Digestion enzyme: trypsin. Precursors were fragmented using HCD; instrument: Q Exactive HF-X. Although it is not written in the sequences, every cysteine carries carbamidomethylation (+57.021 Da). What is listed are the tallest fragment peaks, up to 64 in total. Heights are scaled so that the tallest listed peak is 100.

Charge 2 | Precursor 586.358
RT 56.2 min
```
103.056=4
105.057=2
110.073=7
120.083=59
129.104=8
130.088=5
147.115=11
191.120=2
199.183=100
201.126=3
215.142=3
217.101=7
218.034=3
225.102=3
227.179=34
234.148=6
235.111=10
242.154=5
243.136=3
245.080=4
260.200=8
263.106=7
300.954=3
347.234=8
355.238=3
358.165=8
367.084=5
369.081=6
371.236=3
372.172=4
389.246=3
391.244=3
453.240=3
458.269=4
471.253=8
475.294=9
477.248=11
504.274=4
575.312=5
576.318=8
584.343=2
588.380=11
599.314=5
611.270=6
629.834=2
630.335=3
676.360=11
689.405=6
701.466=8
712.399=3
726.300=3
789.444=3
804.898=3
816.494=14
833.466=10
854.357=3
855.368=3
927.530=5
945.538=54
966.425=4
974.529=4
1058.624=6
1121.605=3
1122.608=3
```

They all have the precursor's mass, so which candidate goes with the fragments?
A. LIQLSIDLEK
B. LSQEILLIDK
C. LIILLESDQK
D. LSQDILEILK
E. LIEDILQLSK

E
Tally of matched b and y ions: 7 for A, 3 for B, 4 for C, 4 for D and 11 for E.

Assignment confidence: very high, 99%
Assigned peaks: 147.115: y1, 234.148: y2, 347.234: y3, 475.294: y4, 588.380: y5, 701.466: y6, 816.494: y7, 945.538: y8, 1058.624: y9, 227.179: b2, 471.253: b4, 584.343: b5, 129.104: y1-H2O, 130.088: y1-NH3, 458.269: y4-NH3, 927.530: y8-H2O, 453.240: b4-H2O, 199.183: a2, 201.126: internal LS, 215.142: internal IE-CO, 242.154: internal LQ, 243.136: internal IE, 245.080: internal ED, 355.238: internal ILQ, 358.165: internal IED
Looks chimeric with: FDFSHFGQITADELK/3 at m/z 585.62, with 260.200: y2, 263.106: b2, 389.246: y3, 504.274: y4, 575.312: y5, 676.360: y6, 789.444: y7, 966.425: b8, 974.529: y9, 1121.605: y10